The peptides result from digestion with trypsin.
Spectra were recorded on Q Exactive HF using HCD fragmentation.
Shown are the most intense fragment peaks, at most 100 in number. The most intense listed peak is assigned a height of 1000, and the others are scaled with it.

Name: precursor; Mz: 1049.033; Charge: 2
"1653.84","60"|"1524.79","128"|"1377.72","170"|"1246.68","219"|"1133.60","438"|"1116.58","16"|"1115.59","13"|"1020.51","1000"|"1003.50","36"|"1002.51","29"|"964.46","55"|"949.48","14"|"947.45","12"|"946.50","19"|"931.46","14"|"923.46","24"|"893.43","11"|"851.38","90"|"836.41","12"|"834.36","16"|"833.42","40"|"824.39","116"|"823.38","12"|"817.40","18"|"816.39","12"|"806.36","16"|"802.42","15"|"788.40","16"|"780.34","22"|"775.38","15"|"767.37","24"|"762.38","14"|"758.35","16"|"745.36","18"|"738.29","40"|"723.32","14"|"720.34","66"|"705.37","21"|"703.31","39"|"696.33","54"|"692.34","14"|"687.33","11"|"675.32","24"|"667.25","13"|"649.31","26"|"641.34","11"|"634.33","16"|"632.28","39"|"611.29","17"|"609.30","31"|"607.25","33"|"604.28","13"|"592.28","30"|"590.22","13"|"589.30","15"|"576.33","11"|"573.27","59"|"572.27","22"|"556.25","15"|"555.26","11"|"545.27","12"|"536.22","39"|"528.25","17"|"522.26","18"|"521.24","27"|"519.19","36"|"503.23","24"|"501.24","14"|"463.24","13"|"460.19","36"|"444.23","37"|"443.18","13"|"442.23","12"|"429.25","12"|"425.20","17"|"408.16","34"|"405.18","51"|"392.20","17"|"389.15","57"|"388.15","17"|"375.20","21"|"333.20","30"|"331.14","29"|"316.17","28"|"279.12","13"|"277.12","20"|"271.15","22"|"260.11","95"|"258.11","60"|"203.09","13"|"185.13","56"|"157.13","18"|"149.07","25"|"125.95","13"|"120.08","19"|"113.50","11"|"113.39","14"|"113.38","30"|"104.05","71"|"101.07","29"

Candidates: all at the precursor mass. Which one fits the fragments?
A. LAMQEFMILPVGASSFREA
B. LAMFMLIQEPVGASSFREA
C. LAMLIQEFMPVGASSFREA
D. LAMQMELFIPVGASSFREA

Pick A, LAMQEFMILPVGASSFREA.

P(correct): 99%
Matched peaks: 375.20: y3, 522.26: y4, 609.30: y5, 696.33: y6, 767.37: y7, 824.39: y8, 923.46: y9, 1020.51: y10, 1133.60: y11, 1246.68: y12, 1377.72: y13, 1524.79: y14, 1653.84: y15, 185.13: b2, 316.17: b3, 444.23: b4, 573.27: b5, 720.34: b6, 851.38: b7, 964.46: b8, 1002.51: y10-18, 1115.59: y11-18, 1116.58: y11-17, 555.26: b5-18, 556.25: b5-17, 703.31: b6-17, 834.36: b7-17, 931.46: b17-17^2, 157.13: a2, 545.27: a5, 692.34: a6, 823.38: a7, 203.09: int(AM), 258.11: int(QE), 260.11: int(MQ), 277.12: int(EF), 279.12: int(FM), 331.14: int(AMQ), 389.15: int(MQE), 392.20: int(FMI), 405.18: int(QEF), 408.16: int(EFM), 460.19: int(AMQE), 521.24: int(EFMI), 536.22: int(MQEF), 101.07: imm(Q), 104.05: imm(M), 120.08: imm(F)